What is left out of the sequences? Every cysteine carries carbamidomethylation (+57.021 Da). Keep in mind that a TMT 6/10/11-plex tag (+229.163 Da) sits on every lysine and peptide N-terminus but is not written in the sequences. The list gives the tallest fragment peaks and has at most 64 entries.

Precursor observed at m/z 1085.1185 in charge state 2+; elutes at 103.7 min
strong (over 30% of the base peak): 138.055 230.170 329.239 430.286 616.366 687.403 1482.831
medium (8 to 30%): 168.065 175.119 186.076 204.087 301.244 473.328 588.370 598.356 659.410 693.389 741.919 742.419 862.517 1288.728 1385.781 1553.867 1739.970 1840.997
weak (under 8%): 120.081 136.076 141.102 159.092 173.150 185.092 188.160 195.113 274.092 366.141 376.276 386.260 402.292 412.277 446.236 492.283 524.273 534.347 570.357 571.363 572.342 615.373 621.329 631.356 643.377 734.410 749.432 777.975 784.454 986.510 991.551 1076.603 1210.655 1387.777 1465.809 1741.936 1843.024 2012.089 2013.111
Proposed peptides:
#1 VTWAPPPSIELTNFLVR, probability 99%
Modified residues: only the fixed ones
Elemental formula: C100[13C]4H162N23[15N]O26
Calculated mass: 2168.2197 Da
Mass error: +1.3 ppm
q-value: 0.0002
Precursor neutral mass: 2168.222 Da
What each peak is:
- y1, 175.119
- y6, 749.432
- y7, 862.517
- y8, 991.551
- y11, 1288.728
- y12, 1385.781
- y12(2+), 693.389
- y13, 1482.831
- y13(2+), 741.919
- y14, 1553.867
- y16, 1840.997
- b1, 329.239
- b2, 430.286
- b3, 616.366
- b4, 687.403
- b5, 784.454
- y5-NH3, 631.356
- y13-NH3, 1465.809
- b2-H2O, 412.277
- b3-H2O, 598.356
- a1, 301.244
- a2, 402.292
- a3, 588.370
- a4, 659.410
- precursor-NH3(2+), 1076.603
- internal-PS, 185.092
- internal-PP, 195.113
- internal-PPPSI, 492.283
- internal-PPSIE, 524.273
- F immonium, 120.081
- W immonium, 159.092
- intact tag, 230.170
- y13(2+) M+1, 742.419

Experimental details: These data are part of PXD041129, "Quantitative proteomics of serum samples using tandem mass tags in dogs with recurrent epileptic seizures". The sample under study is from Canis lupus. The protease here was trypsin. What were the spectra measured on? Q Exactive.